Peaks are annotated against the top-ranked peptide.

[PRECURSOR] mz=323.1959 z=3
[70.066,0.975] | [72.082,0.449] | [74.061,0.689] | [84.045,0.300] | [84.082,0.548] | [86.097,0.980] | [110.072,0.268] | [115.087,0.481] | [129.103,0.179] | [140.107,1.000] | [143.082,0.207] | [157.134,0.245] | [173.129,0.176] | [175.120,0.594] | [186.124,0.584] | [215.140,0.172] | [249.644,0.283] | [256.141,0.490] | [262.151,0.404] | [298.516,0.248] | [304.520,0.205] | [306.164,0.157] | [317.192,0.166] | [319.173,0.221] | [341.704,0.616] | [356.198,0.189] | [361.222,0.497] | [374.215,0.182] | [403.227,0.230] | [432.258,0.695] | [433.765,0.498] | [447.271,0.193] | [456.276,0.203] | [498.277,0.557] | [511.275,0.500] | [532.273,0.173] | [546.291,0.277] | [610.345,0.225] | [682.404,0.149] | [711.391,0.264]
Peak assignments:
a1+	74.061
y5++	341.704
y1+	175.120
y4+	498.277
y6++	433.765
y3+	361.222
V immonium	72.082
y2+	262.151
y4++	249.644
H immonium	110.072
parent-H2O+++	317.192
y5+	682.404
Top hit: TK(prop)K(prop)HVSR
Confidence: fairly high
Mass error: +5.0 ppm
Bonds covered: 6 of 6
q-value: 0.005

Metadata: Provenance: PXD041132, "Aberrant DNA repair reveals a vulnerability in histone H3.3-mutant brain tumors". Biological source: Homo sapiens. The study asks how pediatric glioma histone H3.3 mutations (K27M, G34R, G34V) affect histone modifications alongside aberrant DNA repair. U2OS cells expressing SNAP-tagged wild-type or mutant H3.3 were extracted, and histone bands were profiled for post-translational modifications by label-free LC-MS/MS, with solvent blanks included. Sample details: strain: U2OS; material: cells (histone gel bands from total extract). Protease used: trypsin. Note that the data were acquired on Q Exactive HF with HCD fragmentation.